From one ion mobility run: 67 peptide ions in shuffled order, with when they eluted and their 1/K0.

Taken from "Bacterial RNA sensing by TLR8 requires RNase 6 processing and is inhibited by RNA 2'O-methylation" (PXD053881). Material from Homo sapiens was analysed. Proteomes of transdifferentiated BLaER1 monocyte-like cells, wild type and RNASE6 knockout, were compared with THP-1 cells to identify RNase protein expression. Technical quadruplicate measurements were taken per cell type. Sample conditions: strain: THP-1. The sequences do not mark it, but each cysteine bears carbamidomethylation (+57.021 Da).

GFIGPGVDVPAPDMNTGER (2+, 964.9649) RT 70.2 min; 1/K0 = 1.120
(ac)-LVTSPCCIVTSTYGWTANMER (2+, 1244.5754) RT 87.0 min; 1/K0 = 1.285
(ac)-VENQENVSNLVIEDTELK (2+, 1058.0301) RT 76.7 min; 1/K0 = 1.193
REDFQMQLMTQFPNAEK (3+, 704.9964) RT 69.3 min; 1/K0 = 0.871
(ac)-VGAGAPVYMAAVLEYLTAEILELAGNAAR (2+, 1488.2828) RT 96.2 min; 1/K0 = 1.463
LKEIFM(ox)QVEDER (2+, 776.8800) RT 23.9 min; 1/K0 = 1.032
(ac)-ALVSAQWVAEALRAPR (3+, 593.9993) RT 82.9 min; 1/K0 = 0.851
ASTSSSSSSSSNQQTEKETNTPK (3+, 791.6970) RT 2.8 min; 1/K0 = 0.947
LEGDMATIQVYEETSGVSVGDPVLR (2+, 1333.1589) RT 82.1 min; 1/K0 = 1.336
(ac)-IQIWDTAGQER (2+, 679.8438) RT 70.6 min; 1/K0 = 0.953
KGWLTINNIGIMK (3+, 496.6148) RT 70.8 min; 1/K0 = 0.776
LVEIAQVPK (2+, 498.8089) RT 39.6 min; 1/K0 = 0.856
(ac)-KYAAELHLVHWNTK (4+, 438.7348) RT 52.9 min; 1/K0 = 0.761
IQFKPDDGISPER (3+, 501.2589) RT 35.8 min; 1/K0 = 0.806
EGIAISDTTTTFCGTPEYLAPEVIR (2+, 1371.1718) RT 83.4 min; 1/K0 = 1.354
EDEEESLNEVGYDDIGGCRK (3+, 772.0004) RT 46.8 min; 1/K0 = 0.948
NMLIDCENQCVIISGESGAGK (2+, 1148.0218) RT 64.4 min; 1/K0 = 1.223
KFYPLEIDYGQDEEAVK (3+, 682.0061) RT 64.9 min; 1/K0 = 0.903
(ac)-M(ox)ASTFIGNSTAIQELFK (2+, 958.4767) RT 89.6 min; 1/K0 = 1.150
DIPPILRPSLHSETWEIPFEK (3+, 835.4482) RT 83.8 min; 1/K0 = 0.947
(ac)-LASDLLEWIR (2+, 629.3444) RT 91.9 min; 1/K0 = 0.927
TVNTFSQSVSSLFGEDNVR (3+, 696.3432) RT 80.0 min; 1/K0 = 0.948
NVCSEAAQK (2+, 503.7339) RT 5.8 min; 1/K0 = 0.823
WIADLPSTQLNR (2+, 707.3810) RT 65.0 min; 1/K0 = 0.981
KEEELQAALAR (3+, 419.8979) RT 23.4 min; 1/K0 = 0.718
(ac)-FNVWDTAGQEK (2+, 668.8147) RT 72.6 min; 1/K0 = 0.944
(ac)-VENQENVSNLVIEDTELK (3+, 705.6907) RT 76.8 min; 1/K0 = 0.966
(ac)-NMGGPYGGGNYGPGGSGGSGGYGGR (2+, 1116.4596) RT 43.9 min; 1/K0 = 1.161
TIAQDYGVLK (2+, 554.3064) RT 41.3 min; 1/K0 = 0.875
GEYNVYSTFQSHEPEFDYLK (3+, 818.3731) RT 74.2 min; 1/K0 = 0.933
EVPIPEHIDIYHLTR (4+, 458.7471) RT 67.6 min; 1/K0 = 0.818
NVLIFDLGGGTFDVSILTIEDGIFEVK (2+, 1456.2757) RT 95.3 min; 1/K0 = 1.434
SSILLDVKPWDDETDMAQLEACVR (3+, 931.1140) RT 84.8 min; 1/K0 = 0.994
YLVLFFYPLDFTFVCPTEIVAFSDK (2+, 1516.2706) RT 95.3 min; 1/K0 = 1.453
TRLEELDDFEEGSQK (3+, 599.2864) RT 45.2 min; 1/K0 = 0.863
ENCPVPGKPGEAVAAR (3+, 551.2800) RT 18.0 min; 1/K0 = 0.839
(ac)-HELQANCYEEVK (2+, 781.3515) RT 31.4 min; 1/K0 = 1.035
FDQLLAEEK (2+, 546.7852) RT 36.2 min; 1/K0 = 0.881
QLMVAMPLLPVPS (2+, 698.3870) RT 92.6 min; 1/K0 = 0.968
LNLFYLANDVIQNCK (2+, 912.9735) RT 88.9 min; 1/K0 = 1.124
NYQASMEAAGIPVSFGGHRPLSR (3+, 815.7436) RT 59.9 min; 1/K0 = 0.964
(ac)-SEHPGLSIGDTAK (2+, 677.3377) RT 28.8 min; 1/K0 = 0.973
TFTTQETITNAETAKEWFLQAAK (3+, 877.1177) RT 82.6 min; 1/K0 = 0.997
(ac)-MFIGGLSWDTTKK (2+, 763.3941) RT 83.3 min; 1/K0 = 1.100
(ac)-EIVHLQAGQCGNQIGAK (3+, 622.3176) RT 46.3 min; 1/K0 = 0.861
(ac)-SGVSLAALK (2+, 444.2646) RT 57.4 min; 1/K0 = 0.798
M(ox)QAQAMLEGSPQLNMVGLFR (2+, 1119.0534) RT 85.0 min; 1/K0 = 1.241
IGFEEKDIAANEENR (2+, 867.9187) RT 35.1 min; 1/K0 = 1.093
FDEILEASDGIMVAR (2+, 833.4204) RT 73.6 min; 1/K0 = 1.068
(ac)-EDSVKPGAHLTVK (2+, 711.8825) RT 18.3 min; 1/K0 = 0.968
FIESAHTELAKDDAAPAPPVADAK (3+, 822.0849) RT 40.8 min; 1/K0 = 0.990
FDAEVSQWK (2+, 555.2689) RT 42.3 min; 1/K0 = 0.855
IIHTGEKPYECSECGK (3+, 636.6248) RT 9.8 min; 1/K0 = 0.856
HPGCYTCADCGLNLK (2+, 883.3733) RT 30.4 min; 1/K0 = 1.134
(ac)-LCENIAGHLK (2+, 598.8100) RT 38.2 min; 1/K0 = 0.954
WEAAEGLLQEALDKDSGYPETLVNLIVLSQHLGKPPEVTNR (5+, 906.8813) RT 93.9 min; 1/K0 = 1.029
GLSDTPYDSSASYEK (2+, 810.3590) RT 33.2 min; 1/K0 = 1.015
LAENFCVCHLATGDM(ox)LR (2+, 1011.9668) RT 57.3 min; 1/K0 = 1.156
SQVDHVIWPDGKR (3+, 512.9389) RT 27.5 min; 1/K0 = 0.793
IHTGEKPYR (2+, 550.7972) RT 2.7 min; 1/K0 = 0.881
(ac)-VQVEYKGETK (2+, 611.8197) RT 22.4 min; 1/K0 = 0.937
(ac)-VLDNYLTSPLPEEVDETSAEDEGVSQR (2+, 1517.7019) RT 86.3 min; 1/K0 = 1.419
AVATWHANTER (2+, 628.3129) RT 10.8 min; 1/K0 = 0.925
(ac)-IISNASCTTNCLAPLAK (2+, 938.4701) RT 71.8 min; 1/K0 = 1.194
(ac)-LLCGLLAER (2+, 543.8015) RT 82.8 min; 1/K0 = 0.878
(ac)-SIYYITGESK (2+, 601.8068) RT 49.0 min; 1/K0 = 0.923
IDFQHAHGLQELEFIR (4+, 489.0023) RT 70.4 min; 1/K0 = 0.790